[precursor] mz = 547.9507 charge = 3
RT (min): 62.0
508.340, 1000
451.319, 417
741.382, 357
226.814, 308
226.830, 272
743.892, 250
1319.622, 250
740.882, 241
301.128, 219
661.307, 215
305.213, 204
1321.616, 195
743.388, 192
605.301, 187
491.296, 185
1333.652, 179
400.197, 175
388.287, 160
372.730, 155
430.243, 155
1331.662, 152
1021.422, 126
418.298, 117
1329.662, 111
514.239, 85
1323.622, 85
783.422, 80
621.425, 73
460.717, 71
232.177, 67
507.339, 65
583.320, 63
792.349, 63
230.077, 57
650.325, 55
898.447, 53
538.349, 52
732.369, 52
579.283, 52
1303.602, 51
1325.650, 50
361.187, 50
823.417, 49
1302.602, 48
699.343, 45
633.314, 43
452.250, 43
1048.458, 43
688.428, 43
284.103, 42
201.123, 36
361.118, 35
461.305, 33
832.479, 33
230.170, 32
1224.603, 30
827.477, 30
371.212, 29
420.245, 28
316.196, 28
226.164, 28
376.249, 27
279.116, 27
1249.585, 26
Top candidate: YHVNFMGGDLGK[TMTpro]
Estimated confidence: secure, 99%
Mods: a TMTpro tag on K12 | Formula: C68[13C]7H113N17[15N]2O20S | Monoisotopic mass: 1640.8306 Da | Error: -0.2 ppm | Backbone bonds with an ion: 8 of 11 | Observed mass: 1640.830 Da | Residues the ladder does not order: Y1-H2, G7-D9
Peak annotations:
508.340, 1000 = y2
451.319, 417 = y1
741.382, 357 = unassigned
226.814, 308 = unassigned
226.830, 272 = unassigned
743.892, 250 = unassigned
1319.622, 250 = unassigned
740.882, 241 = unassigned
301.128, 219 = b2
661.307, 215 = b5
305.213, 204 = tag ion
1321.616, 195 = unassigned
743.388, 192 = unassigned
605.301, 187 = unassigned
491.296, 185 = unassigned
1333.652, 179 = unassigned
400.197, 175 = b3
388.287, 160 = unassigned
372.730, 155 = unassigned
430.243, 155 = unassigned
1331.662, 152 = unassigned
1021.422, 126 = b9
418.298, 117 = unassigned
1329.662, 111 = unassigned
514.239, 85 = b4
1323.622, 85 = unassigned
783.422, 80 = unassigned
621.425, 73 = y3
460.717, 71 = unassigned
232.177, 67 = unassigned
507.339, 65 = unassigned
583.320, 63 = unassigned
792.349, 63 = b6
230.077, 57 = GGD internal
650.325, 55 = unassigned
898.447, 53 = unassigned
538.349, 52 = unassigned
732.369, 52 = unassigned
579.283, 52 = unassigned
1303.602, 51 = unassigned
1325.650, 50 = unassigned
361.187, 50 = VNF internal
823.417, 49 = unassigned
1302.602, 48 = unassigned
699.343, 45 = unassigned
633.314, 43 = a5
452.250, 43 = unassigned
1048.458, 43 = unassigned
688.428, 43 = unassigned
284.103, 42 = unassigned
201.123, 36 = unassigned
361.118, 35 = MGGD internal
461.305, 33 = unassigned
832.479, 33 = y6-H2O
230.170, 32 = unassigned
1224.603, 30 = unassigned
827.477, 30 = unassigned
371.212, 29 = unassigned
420.245, 28 = unassigned
316.196, 28 = unassigned
226.164, 28 = y1++
376.249, 27 = unassigned
279.116, 27 = unassigned
1249.585, 26 = unassigned

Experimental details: Proteins were cut into peptides with trypsin. Analysis was carried out on Orbitrap Fusion Lumos.